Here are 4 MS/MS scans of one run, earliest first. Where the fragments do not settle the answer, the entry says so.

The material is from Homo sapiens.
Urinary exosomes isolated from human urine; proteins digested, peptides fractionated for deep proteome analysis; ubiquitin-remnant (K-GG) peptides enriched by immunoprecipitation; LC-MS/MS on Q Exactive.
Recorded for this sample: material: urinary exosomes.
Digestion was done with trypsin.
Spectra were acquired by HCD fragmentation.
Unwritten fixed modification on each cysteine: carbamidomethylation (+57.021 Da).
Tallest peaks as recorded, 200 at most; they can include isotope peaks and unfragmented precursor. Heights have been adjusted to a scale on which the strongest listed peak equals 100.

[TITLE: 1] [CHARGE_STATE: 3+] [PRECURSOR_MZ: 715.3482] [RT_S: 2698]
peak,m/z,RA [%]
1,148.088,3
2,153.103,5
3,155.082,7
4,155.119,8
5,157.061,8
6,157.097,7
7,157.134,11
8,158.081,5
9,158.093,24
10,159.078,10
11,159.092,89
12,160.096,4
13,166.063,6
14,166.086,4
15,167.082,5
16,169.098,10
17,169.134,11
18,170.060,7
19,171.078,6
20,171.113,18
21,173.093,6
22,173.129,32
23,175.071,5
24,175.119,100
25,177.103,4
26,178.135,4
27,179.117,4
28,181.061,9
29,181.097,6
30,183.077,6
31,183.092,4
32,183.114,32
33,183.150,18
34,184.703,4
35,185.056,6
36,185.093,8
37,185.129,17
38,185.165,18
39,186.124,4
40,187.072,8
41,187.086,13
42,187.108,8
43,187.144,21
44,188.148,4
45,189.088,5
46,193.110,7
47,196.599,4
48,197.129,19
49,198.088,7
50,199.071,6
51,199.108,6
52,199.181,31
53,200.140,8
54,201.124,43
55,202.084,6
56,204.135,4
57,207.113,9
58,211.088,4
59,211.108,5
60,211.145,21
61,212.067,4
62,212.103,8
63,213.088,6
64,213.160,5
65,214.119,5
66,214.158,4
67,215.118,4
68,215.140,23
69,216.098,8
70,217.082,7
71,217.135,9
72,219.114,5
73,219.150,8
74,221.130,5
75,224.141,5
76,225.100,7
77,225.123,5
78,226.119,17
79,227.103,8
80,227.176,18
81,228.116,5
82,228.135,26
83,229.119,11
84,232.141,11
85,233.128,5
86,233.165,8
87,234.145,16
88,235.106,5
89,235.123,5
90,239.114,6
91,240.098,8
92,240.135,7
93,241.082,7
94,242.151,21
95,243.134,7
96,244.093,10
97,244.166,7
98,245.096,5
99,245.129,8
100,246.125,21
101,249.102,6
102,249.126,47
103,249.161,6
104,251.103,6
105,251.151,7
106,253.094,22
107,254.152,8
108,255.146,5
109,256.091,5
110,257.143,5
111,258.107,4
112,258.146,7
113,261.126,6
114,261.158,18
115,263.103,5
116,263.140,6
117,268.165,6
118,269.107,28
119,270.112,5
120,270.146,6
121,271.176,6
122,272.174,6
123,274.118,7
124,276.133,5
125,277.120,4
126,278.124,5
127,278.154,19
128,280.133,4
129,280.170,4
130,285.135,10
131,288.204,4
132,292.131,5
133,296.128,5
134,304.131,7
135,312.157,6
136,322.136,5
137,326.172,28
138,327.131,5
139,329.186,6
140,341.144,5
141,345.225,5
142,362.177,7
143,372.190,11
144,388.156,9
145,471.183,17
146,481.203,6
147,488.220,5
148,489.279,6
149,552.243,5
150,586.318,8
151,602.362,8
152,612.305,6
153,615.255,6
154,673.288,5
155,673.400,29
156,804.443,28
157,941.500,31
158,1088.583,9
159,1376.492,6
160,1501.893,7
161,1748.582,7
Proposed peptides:
  ISSWSSGSTYFHMALGSLGR	highly likely
Explained intensity: 28%; Protein: Unconventional myosin-VIIb (MYO7B, Q6PIF6); Precursor neutral mass: 2143.023 Da; Residues the ladder does not order: I1-S2, S3-F11, G16-S17
What each peak is:
| m/z | ion |
|---|---|
| 158.093 | y1-NH3 |
| 159.092 | imm(W) |
| 160.096 | imm(W) isotope |
| 173.129 | a2 |
| 175.119 | y1 |
| 183.114 | b2-H2O |
| 201.124 | b2 |
| 232.141 | y2 |
| 240.135 | int. LGS-H2O |
| 242.151 | int. ALG |
| 258.146 | int. LGS |
| 270.146 | b3-H2O |
| 345.225 | y3 |
| 489.279 | y5 |
| 602.362 | y6 |
| 673.400 | y7 |
| 804.443 | y8 |
| 941.500 | y9 |

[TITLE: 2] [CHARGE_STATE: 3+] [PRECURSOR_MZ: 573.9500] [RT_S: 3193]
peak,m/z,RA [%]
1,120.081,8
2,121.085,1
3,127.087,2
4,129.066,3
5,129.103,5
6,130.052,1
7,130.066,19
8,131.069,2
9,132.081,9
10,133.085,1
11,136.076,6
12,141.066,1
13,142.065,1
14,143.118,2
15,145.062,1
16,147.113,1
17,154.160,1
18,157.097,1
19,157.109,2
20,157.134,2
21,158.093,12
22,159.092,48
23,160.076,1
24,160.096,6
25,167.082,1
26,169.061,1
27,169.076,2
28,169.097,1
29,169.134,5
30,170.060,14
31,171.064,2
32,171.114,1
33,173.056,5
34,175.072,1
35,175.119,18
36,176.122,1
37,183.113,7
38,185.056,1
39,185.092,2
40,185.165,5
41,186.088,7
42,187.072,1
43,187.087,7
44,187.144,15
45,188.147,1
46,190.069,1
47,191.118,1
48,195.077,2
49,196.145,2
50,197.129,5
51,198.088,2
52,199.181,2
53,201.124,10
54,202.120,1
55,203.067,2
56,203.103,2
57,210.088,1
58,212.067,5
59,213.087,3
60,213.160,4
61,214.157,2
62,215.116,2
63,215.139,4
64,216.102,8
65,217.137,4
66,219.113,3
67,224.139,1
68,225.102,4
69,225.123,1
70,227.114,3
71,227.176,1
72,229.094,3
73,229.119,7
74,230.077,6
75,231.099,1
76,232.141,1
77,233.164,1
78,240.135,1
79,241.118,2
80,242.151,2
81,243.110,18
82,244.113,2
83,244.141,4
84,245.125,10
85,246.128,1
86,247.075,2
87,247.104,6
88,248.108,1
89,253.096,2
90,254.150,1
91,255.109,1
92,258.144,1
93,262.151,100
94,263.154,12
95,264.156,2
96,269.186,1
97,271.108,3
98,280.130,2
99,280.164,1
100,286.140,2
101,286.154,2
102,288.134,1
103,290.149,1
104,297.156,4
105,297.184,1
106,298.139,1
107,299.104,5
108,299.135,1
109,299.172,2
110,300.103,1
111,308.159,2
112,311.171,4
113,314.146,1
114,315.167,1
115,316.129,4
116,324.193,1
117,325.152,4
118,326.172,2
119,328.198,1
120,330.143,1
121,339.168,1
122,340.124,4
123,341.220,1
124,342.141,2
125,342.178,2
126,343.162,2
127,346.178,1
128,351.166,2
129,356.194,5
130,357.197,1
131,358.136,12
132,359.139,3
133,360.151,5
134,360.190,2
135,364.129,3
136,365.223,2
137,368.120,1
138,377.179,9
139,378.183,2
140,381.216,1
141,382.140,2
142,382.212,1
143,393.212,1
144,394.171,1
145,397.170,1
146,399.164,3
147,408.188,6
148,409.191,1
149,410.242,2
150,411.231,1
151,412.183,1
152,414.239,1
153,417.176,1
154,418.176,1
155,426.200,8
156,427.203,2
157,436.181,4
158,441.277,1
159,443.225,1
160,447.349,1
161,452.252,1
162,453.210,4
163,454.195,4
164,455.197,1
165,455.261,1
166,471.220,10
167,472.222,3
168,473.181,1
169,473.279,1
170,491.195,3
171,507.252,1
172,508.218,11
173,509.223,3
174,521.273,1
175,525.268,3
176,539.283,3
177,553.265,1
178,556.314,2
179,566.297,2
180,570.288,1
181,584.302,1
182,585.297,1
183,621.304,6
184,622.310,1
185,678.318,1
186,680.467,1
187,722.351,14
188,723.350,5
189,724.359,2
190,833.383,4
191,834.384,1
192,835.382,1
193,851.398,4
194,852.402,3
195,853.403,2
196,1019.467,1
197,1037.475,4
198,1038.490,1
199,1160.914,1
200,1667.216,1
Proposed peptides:
  LDGGQLVWETLMDSR	almost certain
Explained intensity: 65%; Protein: Multiple epidermal growth factor-like domains protein 8 (MEGF8, Q7Z7M0); Precursor neutral mass: 1718.828 Da; Residues the ladder does not order: L1-D2
What each peak is:
| m/z | ion |
|---|---|
| 145.062 | int. DG-CO |
| 157.109 | y1-H2O |
| 158.093 | y1-NH3 |
| 159.092 | imm(W) |
| 160.096 | imm(W) isotope |
| 173.056 | int. DG |
| 175.072 | int. DS-CO |
| 175.119 | y1 |
| 176.122 | y1 isotope |
| 185.056 | int. DS-H2O |
| 185.165 | int. LV-CO |
| 186.088 | int. GQ |
| 187.144 | int. TL-CO |
| 188.147 | int. TL-CO isotope |
| 197.129 | int. TL-H2O |
| 201.124 | a2 |
| 203.067 | int. DS |
| 203.103 | int. ET-CO |
| 213.087 | int. ET-H2O |
| 213.160 | int. LV |
| 214.157 | int. QL-CO |
| 215.139 | int. TL |
| 229.119 | b2 |
| 230.077 | int. DGG |
| 231.099 | int. ET |
| 242.151 | int. QL |
| 243.110 | int. GGQ |
| 244.113 | int. GGQ isotope |
| 244.141 | y2-H2O |
| 245.125 | y2-NH3 |
| 246.128 | y2-NH3 isotope |
| 247.075 | int. MD |
| 258.144 | a3 |
| 262.151 | y2 |
| 263.154 | y2 isotope |
| 264.156 | y2 2nd isotope |
| 286.140 | b3 |
| 286.154 | int. VW |
| 288.134 | int. WE-CO |
| 299.172 | int. GQL |
| 315.167 | a4 |
| 316.129 | int. WE |
| 325.152 | b4-H2O |
| 341.220 | int. QLV |
| 343.162 | b4 |
| 346.178 | int. TLM |
| 356.194 | int. GGQL |
| 357.197 | int. GGQL isotope |
| 358.136 | int. DGGQ |
| 359.139 | int. DGGQ isotope |
| 360.151 | y3-NH3 |
| 377.179 | y3 |
| 378.183 | y3 isotope |
| 399.164 | int. WET-H2O |
| 417.176 | int. WET |
| 426.200 | y7²⁺ |
| 443.225 | a5 |
| 453.210 | b5-H2O |
| 454.195 | b5-NH3 |
| 455.197 | b5-NH3 isotope |
| 471.220 | b5 |
| 472.222 | b5 isotope |
| 491.195 | y4-NH3 |
| 508.218 | y4 |
| 509.223 | y4 isotope |
| 556.314 | a6 |
| 566.297 | b6-H2O |
| 584.302 | b6 |
| 621.304 | y5 |
| 622.310 | y5 isotope |
| 722.351 | y6 |
| 723.350 | y6 isotope |
| 724.359 | y6 2nd isotope |
| 833.383 | y7-H2O |
| 834.384 | y7-H2O isotope |
| 835.382 | y7-H2O 2nd isotope |
| 851.398 | y7 |
| 852.402 | y7 isotope |
| 853.403 | y7 2nd isotope |
| 1019.467 | y8-H2O |
| 1037.475 | y8 |

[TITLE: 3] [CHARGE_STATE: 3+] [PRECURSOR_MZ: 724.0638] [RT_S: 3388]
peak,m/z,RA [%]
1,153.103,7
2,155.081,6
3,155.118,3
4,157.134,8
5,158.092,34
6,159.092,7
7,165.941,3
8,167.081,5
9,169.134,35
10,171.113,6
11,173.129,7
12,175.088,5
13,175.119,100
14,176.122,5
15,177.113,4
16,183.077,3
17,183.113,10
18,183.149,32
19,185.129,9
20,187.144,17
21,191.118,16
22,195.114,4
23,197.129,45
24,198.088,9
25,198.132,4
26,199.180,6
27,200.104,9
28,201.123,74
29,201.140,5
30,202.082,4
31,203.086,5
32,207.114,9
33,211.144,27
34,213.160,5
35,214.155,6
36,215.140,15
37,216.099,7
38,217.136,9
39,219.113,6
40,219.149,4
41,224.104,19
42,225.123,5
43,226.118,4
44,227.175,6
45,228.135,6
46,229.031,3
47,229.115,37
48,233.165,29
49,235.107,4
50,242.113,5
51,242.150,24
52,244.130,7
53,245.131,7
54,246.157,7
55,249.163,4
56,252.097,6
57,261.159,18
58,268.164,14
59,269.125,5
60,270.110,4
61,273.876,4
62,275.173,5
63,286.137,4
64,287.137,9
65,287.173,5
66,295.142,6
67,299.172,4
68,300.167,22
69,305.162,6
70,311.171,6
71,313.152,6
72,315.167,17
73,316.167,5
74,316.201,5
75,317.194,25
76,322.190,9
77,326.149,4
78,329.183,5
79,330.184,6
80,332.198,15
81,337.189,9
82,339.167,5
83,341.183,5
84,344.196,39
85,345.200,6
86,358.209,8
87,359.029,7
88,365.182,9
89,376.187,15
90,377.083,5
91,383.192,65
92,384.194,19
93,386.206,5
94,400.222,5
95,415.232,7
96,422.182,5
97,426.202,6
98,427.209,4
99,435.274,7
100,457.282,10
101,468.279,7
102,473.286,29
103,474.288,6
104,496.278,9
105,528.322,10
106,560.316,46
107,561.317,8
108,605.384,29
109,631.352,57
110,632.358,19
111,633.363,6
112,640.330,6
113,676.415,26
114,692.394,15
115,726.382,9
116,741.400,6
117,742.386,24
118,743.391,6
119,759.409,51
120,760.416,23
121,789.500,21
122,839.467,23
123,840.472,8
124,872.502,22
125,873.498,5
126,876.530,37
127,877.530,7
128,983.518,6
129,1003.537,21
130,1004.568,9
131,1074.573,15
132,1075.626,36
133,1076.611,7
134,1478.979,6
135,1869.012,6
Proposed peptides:
  GSPLGDIPVFIAMIQASGVAAR	almost certain
Explained intensity: 48%; Protein: InaD-like protein (PATJ, Q8NI35); Precursor neutral mass: 2169.170 Da; Residues the ladder does not order: G1-P3, L4-I7, P8-F10, G18-V19
What each peak is:
| m/z | ion |
|---|---|
| 158.092 | y1-NH3 |
| 175.119 | y1 |
| 176.122 | y1 isotope |
| 198.088 | int. ASG-H2O |
| 216.099 | int. ASG |
| 224.104 | b3-H2O |
| 226.118 | int. SGV-H2O |
| 228.135 | int. GVA |
| 242.113 | b3 |
| 242.150 | int. VAA |
| 244.130 | int. SGV |
| 246.157 | y2 |
| 268.164 | int. PLG |
| 269.125 | int. QAS-H2O |
| 287.137 | int. QAS |
| 299.172 | int. GVAA |
| 300.167 | y3-NH3 |
| 315.167 | int. ASGV |
| 316.167 | int. IAM |
| 317.194 | y3 |
| 332.198 | int. FIA |
| 337.189 | b4-H2O |
| 344.196 | int. PVF |
| 345.200 | int. PVF isotope |
| 383.192 | int. PLGD |
| 384.194 | int. PLGD isotope |
| 400.222 | int. IQAS |
| 457.282 | int. IPVF |
| 473.286 | y5 |
| 474.288 | y5 isotope |
| 496.278 | int. PLGDI |
| 528.322 | int. PVFIA |
| 560.316 | y6 |
| 561.317 | y6 isotope |
| 631.352 | y7 |
| 632.358 | y7 isotope |
| 633.363 | y7 2nd isotope |
| 640.330 | b7 |
| 741.400 | y8-H2O |
| 742.386 | y8-NH3 |
| 743.391 | y8-NH3 isotope |
| 759.409 | y8 |
| 760.416 | y8 isotope |
| 872.502 | y9 |
| 873.498 | y9 isotope |
| 983.518 | b10 |
| 1003.537 | y10 |
| 1074.573 | y11 |

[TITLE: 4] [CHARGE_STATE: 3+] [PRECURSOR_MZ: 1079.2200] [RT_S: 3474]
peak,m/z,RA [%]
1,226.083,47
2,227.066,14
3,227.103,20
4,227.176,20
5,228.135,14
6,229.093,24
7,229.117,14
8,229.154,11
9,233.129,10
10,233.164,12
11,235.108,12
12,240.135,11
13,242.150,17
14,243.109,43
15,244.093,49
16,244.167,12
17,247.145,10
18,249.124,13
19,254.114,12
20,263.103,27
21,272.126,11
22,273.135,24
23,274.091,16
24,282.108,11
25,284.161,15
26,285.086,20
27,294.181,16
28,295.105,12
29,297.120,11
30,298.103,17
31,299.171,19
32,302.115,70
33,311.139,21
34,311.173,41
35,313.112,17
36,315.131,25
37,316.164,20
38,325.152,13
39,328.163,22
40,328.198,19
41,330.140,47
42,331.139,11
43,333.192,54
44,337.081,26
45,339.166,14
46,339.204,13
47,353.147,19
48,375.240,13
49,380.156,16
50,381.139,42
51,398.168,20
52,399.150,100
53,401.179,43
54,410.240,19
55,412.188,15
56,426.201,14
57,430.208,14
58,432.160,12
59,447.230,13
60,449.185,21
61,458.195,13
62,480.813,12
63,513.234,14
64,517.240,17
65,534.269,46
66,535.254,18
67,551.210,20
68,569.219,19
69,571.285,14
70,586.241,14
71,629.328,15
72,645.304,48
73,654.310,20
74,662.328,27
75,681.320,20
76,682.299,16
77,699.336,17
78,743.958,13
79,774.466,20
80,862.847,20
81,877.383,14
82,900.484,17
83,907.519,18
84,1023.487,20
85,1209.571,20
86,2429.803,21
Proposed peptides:
  QDATSTIISITNNVIGQGLVWDFVQSNWK with an M+1 precursor	about even
  QDATSTIISITNN[+0.9840]VIGQGLVWDFVQSNWK	less likely
  QDATSTIISITN[+0.9840]NVIGQGLVWDFVQSNWK	less likely
  QDATSTIISITNNVIGQ[+0.9840]GLVWDFVQSNWK	less likely
Protein: Aminopeptidase N (ANPEP, P15144); Precursor neutral mass: 3234.638 Da (M+1 peak)
What each peak is, taking the likeliest candidate:
| m/z | ion |
|---|---|
| 226.083 | b2-H2O |
| 227.066 | b2-NH3 |
| 243.109 | int. GQG |
| 244.093 | b2 |
| 297.120 | b3-H2O |
| 298.103 | b3-NH3 |
| 299.171 | int. IGQ |
| 315.131 | b3 |
| 316.164 | y2-NH3 |
| 328.163 | int. NNV |
| 330.140 | int. TNN |
| 333.192 | y2 |
| 398.168 | b4-H2O |
| 399.150 | b4-NH3 |
| 430.208 | y3-NH3 |
| 449.185 | int. WDF |
| 517.240 | y4-NH3 |
| 534.269 | y4 |
| 586.241 | b6-H2O |
| 645.304 | y5-NH3 |
| 662.328 | y5 |
| 699.336 | b7-H2O |
| 1023.487 | y8 |
| 1209.571 | y9 |